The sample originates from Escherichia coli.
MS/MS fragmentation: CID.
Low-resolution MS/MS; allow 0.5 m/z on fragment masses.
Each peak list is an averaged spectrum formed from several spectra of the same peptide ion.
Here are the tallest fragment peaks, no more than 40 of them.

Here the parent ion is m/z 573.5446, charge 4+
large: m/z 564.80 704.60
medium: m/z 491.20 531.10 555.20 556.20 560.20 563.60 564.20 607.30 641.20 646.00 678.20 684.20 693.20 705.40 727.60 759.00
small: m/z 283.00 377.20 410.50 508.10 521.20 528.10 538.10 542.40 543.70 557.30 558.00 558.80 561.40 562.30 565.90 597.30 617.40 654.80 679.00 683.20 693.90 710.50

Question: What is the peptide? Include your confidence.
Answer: QLETAASHYETQLRPPFFR (prob. 99%)

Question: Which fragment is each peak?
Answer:
- 560.20: y(13)^3
- 727.60: y(11)^2
- 641.20: y(16)^3
- 684.20: y(17)^3
- 607.30: b(11)-18^2 or y(15)^3
- 646.00: y(10)^2
- 531.10: y(12)^3 or y(8)^2
- 597.30: b(6)-17
- 543.70: b(14)^3
- 410.50: y(6)^2

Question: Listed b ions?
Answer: b14.

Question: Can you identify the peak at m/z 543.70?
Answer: That's b(14)^3 at m/z 543.70, in other words the first 14 residues (QLETAASHYETQLR), charge 3+.